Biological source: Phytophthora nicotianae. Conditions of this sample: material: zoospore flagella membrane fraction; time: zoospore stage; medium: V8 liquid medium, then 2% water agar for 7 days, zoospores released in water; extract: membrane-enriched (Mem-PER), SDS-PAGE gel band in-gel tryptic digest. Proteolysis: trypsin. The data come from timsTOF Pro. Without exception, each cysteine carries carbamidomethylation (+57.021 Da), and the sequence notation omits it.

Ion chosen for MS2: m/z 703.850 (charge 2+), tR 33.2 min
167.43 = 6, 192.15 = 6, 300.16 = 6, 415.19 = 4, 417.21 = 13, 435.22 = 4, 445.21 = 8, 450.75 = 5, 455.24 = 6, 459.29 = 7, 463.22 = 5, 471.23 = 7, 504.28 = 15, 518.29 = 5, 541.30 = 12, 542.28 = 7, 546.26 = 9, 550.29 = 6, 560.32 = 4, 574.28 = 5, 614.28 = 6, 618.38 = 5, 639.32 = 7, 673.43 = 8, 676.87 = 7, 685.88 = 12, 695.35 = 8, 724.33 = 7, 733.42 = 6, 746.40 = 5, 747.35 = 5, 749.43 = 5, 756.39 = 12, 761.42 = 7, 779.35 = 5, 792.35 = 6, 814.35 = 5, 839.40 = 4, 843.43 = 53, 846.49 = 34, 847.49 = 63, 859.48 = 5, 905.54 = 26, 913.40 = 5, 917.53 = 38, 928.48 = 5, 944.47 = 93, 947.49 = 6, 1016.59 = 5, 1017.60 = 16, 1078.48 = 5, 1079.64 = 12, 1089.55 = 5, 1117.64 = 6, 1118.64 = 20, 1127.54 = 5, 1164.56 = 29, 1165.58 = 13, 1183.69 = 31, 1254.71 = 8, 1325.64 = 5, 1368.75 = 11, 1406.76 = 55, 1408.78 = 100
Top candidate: ELGYTSSQ[+0.9840]VFKF
Estimated probability: 0.75
Could also be: anything else (0.25)
Neutral mass: 1405.685 Da
Peak labels: b3+ (300.16); b4-H2O+ (445.21); b4+ (463.22); int Q[+0.9840]VFK (504.28); b5-H2O+ (546.26); y11++ (639.32); y6+ (756.39); y7+ (843.43); y8+ (944.47); y10+ (1164.56)